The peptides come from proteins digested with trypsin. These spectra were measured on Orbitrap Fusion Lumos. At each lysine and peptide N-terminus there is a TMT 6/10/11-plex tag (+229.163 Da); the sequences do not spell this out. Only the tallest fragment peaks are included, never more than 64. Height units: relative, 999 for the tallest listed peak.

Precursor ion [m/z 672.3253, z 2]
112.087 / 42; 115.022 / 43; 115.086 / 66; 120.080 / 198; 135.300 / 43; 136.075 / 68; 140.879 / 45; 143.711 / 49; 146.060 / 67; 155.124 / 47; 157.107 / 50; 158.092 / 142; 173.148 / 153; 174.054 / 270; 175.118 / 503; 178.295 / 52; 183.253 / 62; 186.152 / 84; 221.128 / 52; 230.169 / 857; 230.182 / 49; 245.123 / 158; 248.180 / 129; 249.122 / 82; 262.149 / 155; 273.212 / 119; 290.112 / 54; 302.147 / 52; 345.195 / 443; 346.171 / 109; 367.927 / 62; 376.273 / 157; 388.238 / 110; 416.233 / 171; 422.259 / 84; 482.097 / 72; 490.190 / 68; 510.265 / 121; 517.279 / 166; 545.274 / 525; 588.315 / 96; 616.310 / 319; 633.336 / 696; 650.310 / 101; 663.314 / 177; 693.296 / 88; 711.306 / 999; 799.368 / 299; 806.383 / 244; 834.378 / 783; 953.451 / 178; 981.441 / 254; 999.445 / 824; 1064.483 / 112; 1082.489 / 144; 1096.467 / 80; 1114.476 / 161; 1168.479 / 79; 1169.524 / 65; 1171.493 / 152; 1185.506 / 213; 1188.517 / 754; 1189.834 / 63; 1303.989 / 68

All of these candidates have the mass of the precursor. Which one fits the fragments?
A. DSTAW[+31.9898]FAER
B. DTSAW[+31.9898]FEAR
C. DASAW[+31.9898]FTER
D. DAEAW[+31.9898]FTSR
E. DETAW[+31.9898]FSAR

Selected: D, DAEAW[+31.9898]FTSR. For the b and y ions, the match counts are 4 for A, 4 for B, 5 for C, 13 for D and 4 for E.

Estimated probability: 0.90
Fragment annotation:
m/z 112.09: immonium R-NH3
m/z 120.08: immonium F
m/z 157.11: y1-H2O
m/z 158.09: y1-NH3
m/z 175.12: y1
m/z 221.13: internal FT-CO
m/z 230.17: cleaved tag
m/z 245.12: y2-NH3
m/z 249.12: internal FT
m/z 262.15: y2
m/z 290.11: internal AW[+31.9898]
m/z 345.20: b1
m/z 346.17: y3-NH3
m/z 388.24: a2
m/z 416.23: b2
m/z 490.19: internal AEAW[+31.9898]
m/z 510.27: y4
m/z 517.28: a3
m/z 545.27: b3
m/z 588.32: a4
m/z 616.31: b4
m/z 663.31: p-H2O++
m/z 711.31: y5-NH3
m/z 799.37: y6
m/z 806.38: a5
m/z 834.38: b5
m/z 953.45: a6
m/z 981.44: b6
m/z 999.45: y8
m/z 1064.48: b7-H2O
m/z 1082.49: b7
m/z 1169.52: b8